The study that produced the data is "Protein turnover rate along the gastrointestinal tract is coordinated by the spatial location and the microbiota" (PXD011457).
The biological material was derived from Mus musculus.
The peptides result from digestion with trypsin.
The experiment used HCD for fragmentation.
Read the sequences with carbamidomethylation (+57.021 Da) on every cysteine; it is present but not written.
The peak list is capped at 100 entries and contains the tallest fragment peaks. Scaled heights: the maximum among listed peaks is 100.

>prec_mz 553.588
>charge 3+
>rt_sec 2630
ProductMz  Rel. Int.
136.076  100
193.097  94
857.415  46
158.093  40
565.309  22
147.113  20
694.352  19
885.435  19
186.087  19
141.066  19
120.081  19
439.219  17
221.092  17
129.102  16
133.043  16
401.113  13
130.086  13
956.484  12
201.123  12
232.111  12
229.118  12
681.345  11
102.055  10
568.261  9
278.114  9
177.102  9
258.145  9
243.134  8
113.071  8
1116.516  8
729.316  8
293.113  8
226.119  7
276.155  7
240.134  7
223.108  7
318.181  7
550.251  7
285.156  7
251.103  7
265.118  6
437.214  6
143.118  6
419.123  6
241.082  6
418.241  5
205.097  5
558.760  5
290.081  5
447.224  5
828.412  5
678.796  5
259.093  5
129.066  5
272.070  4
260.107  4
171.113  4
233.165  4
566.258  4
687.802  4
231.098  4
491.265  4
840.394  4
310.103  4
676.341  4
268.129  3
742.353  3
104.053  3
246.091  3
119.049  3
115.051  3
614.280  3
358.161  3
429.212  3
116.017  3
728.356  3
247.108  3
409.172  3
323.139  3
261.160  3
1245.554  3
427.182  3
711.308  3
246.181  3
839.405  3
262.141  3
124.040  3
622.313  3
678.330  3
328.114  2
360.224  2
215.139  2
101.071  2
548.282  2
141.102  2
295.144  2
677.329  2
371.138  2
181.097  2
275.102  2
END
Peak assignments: 147.11 y1; 262.14 y2; 418.24 y3; 565.31 y4; 694.35 y5; 857.42 y6; 429.21 y6++; 956.48 y7; 1116.52 y8; 558.76 y8++; 1245.55 y9; 687.80 y10++; 186.09 b2; 285.16 b3; 129.10 y1-H2O; 130.09 y1-NH3; 548.28 y4-NH3; 676.34 y5-H2O; 677.33 y5-NH3; 839.41 y6-H2O; 840.39 y6-NH3; 550.25 y8-NH3++; 614.28 y9-H2O++; 678.80 y10-H2O++; 268.13 b3-NH3; 158.09 a2; 143.12 internal-AV-CO; 171.11 internal-AV; 201.12 internal-VE-CO; 229.12 internal-VE; 231.10 internal-EE-CO; 232.11 internal-CV-CO; 241.08 internal-EE-H2O; 259.09 internal-EE; 260.11 internal-CV; 265.12 internal-YE-CO; 272.07 internal-EC-H2O; 275.10 internal-YE-H2O; 290.08 internal-EC; 293.11 internal-YE; 358.16 internal-VEE; 401.11 internal-EEC-H2O; 419.12 internal-EEC; 102.06 imm(E); 120.08 imm(F); 133.04 imm(C(cam)); 136.08 imm(Y)
Match: NAVEECVYEFRDK
P(correct): 99%
Other contenders: n/a
Modified residues: only the fixed ones; Calculated monoisotopic mass: 1657.7406 Da; Bonds covered: 11 of 12; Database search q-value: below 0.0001; Protein match: Heat shock protein 105 kDa (Hsph1, Q61699); Location: 637-649; Organism: Mus musculus; Precursor neutral mass: 1657.742 Da